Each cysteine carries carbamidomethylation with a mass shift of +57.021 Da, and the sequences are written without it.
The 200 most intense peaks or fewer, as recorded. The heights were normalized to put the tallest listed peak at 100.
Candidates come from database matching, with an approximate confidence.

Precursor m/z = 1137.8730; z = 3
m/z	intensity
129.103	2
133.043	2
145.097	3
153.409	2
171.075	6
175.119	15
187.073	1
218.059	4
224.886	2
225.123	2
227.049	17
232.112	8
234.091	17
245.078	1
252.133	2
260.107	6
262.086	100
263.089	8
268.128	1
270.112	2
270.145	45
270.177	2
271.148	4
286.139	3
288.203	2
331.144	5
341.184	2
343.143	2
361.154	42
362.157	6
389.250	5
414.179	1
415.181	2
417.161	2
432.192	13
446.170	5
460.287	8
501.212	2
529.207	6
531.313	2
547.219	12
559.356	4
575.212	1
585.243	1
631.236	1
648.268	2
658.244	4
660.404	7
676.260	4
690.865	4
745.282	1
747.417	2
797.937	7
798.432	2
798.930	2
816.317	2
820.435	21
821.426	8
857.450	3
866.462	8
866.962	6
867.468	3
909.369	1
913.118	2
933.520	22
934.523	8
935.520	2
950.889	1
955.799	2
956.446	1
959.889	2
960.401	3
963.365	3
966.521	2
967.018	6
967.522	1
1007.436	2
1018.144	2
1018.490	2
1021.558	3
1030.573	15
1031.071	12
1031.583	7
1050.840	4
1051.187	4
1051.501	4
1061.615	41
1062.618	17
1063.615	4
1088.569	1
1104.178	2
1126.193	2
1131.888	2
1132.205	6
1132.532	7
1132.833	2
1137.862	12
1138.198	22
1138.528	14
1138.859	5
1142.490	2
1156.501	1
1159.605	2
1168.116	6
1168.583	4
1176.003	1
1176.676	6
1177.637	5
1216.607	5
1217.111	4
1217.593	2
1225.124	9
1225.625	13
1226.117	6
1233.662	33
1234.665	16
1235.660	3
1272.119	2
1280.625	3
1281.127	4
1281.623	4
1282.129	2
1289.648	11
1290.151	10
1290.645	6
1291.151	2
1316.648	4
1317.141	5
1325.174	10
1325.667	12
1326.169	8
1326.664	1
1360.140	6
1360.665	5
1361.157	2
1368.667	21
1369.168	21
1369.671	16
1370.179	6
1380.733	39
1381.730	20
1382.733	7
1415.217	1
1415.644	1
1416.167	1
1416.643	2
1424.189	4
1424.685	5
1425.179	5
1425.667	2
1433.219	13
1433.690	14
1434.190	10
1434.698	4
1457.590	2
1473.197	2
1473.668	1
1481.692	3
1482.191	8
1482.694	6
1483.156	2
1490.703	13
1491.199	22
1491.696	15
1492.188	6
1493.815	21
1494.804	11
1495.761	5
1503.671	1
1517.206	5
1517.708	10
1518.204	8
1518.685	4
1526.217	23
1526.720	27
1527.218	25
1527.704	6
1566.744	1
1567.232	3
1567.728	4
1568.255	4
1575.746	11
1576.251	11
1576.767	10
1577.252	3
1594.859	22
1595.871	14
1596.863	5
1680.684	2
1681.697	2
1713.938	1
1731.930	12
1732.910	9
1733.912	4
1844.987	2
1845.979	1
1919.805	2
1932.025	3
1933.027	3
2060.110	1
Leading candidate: TCVADESAENCDKSLHTLFGDKLCTVATLR (99%)
Modifications: only the fixed ones
Formula: C141H231N41O51S3
Calculated mass: 3410.5905 Da
Precursor mass error: +2.0 ppm
Protein: Albumin (ALB, P02768)
Protein positions: 76-105
Matched peaks: b2 (262.086), b3 (361.154), y9 (1061.615), y12 (1380.733), y11 (1233.662), y27^2 M+1 (1526.720), y27^2 M+2 (1527.218), y27^2 (1526.217), y14 (1594.859), y8 (933.520), y26^2 M+1 (1491.199), y13 (1493.815), y7 (820.435), y24^2 (1368.667), y24^2 M+1 (1369.168), y12 M+1 (1381.730), a2 (234.091), y9 M+1 (1062.618), y24^2 M+2 (1369.671), y11 M+1 (1234.665), y18^2 (1030.573), y1 (175.119), y26^2 M+2 (1491.696), y14 M+1 (1595.871), y26^2 (1490.703), y25^2 (1433.219), y21^2 M+1 (1225.625), b4 (432.192), y18^2 M+1 (1031.071), y23^2 M+1 (1325.667), b5 (547.219), y15 (1731.930), y28^2 M+1 (1576.251), y22^2 (1289.648), y28^2 (1575.746), y27-NH3^2 (1517.708), y22^2 M+1 (1290.151), y23^2 (1325.174), y21^2 (1225.124), y23^2 M+2 (1326.169), y4 (460.287), y8 M+1 (934.523), y15^2 (866.462), b2 M+1 (263.089), internal-CV-CO (232.112), y26-NH3^2 (1482.191), y27-NH3^2 M+1 (1518.204), y14^2 (797.937), y12 M+2 (1382.733), parent-NH3^3 M+1 (1132.532), y6 (660.404), y22^2 M+2 (1290.645), y21^2 M+2 (1226.117), b3 M+1 (362.157), y24^2 M+3 (1370.179), parent-NH3^3 (1132.205), y26-NH3^2 M+1 (1482.694), y26^2 M+3 (1492.188), y20^2 (1168.116), internal-CV (260.107), y15^2 M+1 (866.962), b5-H2O (529.207), internal-CVAD (446.170), y25-H2O^2 M+1 (1424.685), y21-NH3^2 (1216.607), internal-CVA (331.144), y23-NH3^2 M+1 (1317.141), y27-H2O^2 (1517.206), y3 (389.250), y25-H2O^2 M+2 (1425.179), y14 M+2 (1596.863), b6-H2O (658.244), y22-H2O^2 M+2 (1281.623), y5 (559.356), y12^2 (690.865), y28^3 (1050.840), b6 (676.260), y9 M+2 (1063.615), y28-NH3^2 M+1 (1567.728), y23-NH3^2 (1316.648), y21-NH3^2 M+1 (1217.111), y22-H2O^2 M+1 (1281.127), y25-H2O^2 (1424.189), y22-H2O^2 (1280.625), y26-H2O^2 (1481.692), y11 M+2 (1235.660), y17 (1932.025), y18-H2O^2 (1021.558), b9 (963.365), y17 M+1 (1933.027), y15-H2O^2 (857.450), internal-VAD (286.139), y28-NH3^2 (1567.232), y15^2 M+2 (867.468), b8-H2O (816.317), b17^2 (959.889), b3-H2O (343.143), y10-NH3 (1159.605), b15 (1680.684), y17^2 (966.521), y22-H2O^2 M+3 (1282.129), y22^2 M+3 (1291.151), internal-VADE (415.181), b18-H2O^2 (1007.436), a6 (648.268), y16 (1844.987), internal-ESAE (417.161), y13^2 (747.417), y2 (288.203), y9^2 (531.313), y14^2 M+1 (798.432), y8 M+2 (935.520), immonium C(cam) (133.043), b15 M+1 (1681.697), y14^2 M+2 (798.930), internal-DE (245.078), b17-H2O^2 (950.889), b4-H2O (414.179), y16 M+1 (1845.979), y23^2 M+3 (1326.664), b21^2 (1176.003), b27-NH3^2 (1503.671), y18 (2060.110), b7-H2O (745.282), internal-AD (187.073), y28-H2O^2 (1566.744), b16^2 (909.369)

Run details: Origin (species): Homo sapiens. Serum proteomes were profiled longitudinally in mother-infant dyads with HLA-conferred type 1 diabetes susceptibility, where infants were weaned to extensively hydrolyzed or regular infant formula. Maternal samples were taken in pregnancy, at delivery and postpartum, and infant samples from cord blood onward, to study feeding effects, dyad correlations and perinatal and age-related changes. The sample: material: serum; clinical group: HLA-conferred type 1 diabetes risk. Protein cleavage by trypsin. Instrument: Q Exactive HF, HCD.